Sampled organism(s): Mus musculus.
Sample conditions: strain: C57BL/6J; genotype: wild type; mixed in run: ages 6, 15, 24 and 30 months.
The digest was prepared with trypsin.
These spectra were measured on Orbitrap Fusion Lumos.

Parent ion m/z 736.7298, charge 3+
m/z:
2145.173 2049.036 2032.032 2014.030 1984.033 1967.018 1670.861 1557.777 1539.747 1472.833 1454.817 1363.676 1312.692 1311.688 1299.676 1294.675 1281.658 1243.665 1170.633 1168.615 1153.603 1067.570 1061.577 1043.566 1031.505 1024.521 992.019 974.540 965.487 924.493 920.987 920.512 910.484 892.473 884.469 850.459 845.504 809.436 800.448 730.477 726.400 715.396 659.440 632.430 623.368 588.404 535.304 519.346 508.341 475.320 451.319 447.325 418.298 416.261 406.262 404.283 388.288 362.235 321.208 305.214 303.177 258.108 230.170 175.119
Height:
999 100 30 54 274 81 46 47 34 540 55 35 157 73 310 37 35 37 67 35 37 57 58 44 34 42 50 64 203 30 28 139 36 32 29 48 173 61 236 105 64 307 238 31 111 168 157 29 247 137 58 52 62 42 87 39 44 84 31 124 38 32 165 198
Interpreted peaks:
| m/z | ion |
|---|---|
| 175.119 | y1+ |
| 258.108 | internal AAD |
| 303.177 | y2+ |
| 305.214 | whole tag |
| 362.235 | b1+ |
| 416.261 | y3+ |
| 447.325 | a2+ |
| 475.320 | b2+ |
| 588.404 | b3+ |
| 659.440 | b4+ |
| 715.396 | p-CH4SO+++ |
| 726.400 | y6-NH3+ |
| 730.477 | b5+ |
| 845.504 | b6+ |
| 974.540 | b7+ |
| 1031.505 | y9-NH3+ |
| 1043.566 | b8-H2O+ |
| 1061.577 | b8+ |
| 1170.633 | y11-CH4SO+ |
| 1299.676 | y12-CH4SO+ |
| 1363.676 | y12+ |
Peptide: (tmtpro)-GILAADESVGTM(ox)GNRLQR
Assignment confidence: 99%
Mods: a TMTpro tag on the N-terminus and oxidation on M12 | Molecular formula: C85[13C]7H159N27[15N]2O31S | Calculated monoisotopic mass: 2207.1653 Da | Explained intensity: 33% | Bond coverage: 11 of 17 | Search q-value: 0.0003 | Species: Mus musculus | Precursor neutral mass: 2207.168 Da | Residues whose order the peaks leave open: V9-R15